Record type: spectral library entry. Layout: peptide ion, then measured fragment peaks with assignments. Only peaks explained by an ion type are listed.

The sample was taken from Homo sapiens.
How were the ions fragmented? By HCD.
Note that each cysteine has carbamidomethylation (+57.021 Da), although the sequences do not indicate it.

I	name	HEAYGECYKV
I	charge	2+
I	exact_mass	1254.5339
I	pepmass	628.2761
pic 110.071 intensité 100 [Imm-H]
pic 267.109 intensité 57 [b(2)]
pic 136.076 intensité 49 [Imm-Y]
pic 239.114 intensité 32 [a(2)]
pic 687.274 intensité 27 [b(6)]
pic 246.181 intensité 26 [y(2)]
pic 847.305 intensité 21 [b(7)]
pic 320.135 intensité 20 [b(3)-H2O]
pic 133.043 intensité 19 [Imm-C(cam)]
pic 338.146 intensité 19 [b(3)]
pic 292.166 intensité 16 [internal YK]
pic 249.098 intensité 15 [b(2)-H2O]
pic 501.209 intensité 15 [b(4)]
pic 347.102 intensité 13 [internal GEC]
pic 558.231 intensité 12 [b(5)]
pic 296.106 intensité 11 [internal CY-CO]
pic 982.373 intensité 10 [a(8)]
pic 989.440 intensité 9 [y(8)]
pic 819.309 intensité 8 [a(7)]
pic 229.155 intensité 8 [y(2)-NH3]
pic 569.275 intensité 7 [y(4)]
pic 324.101 intensité 6 [internal CY]
pic 510.165 intensité 6 [internal YGEC]
pic 473.214 intensité 6 [a(4)]
pic 350.135 intensité 6 [internal YGE]
pic 659.279 intensité 6 [a(6)]
pic 755.340 intensité 6 [y(6)]
pic 1010.367 intensité 5 [b(8)]
pic 1118.484 intensité 5 [y(9)]
pic 187.071 intensité 5 [internal GE]
pic 421.171 intensité 5 [internal EAYG]
pic 409.244 intensité 4 [y(3)]
END
Assignment confidence: near certain

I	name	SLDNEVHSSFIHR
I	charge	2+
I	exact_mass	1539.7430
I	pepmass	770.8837
pic 883.456 intensité 100 [y(7)]
pic 746.401 intensité 58 [y(6)]
pic 762.379 intensité 38 [precursor-NH3++]
pic 982.534 intensité 38 [y(8)]
pic 175.120 intensité 37 [y(1)]
pic 795.363 intensité 23 [b(7)]
pic 671.327 intensité 21 [y(11)++ isotope]
pic 613.304 intensité 21 [y(10)++]
pic 559.239 intensité 20 [b(5)]
pic 173.129 intensité 19 [a(2)]
pic 670.821 intensité 17 [y(11)++]
pic 761.875 intensité 17 [precursor-H2O++]
pic 201.125 intensité 9 [b(2)]
pic 312.179 intensité 9 [y(2)]
pic 659.371 intensité 8 [y(5)]
pic 316.152 intensité 8 [b(3)]
pic 110.072 intensité 7 [Imm-H]
pic 442.234 intensité 7 [y(7)++]
pic 491.769 intensité 7 [y(8)++]
pic 359.121 intensité 7 [internal DNE]
pic 542.218 intensité 7 [b(5)-NH3]
pic 658.304 intensité 6 [b(6)]
END
Assignment confidence: near certain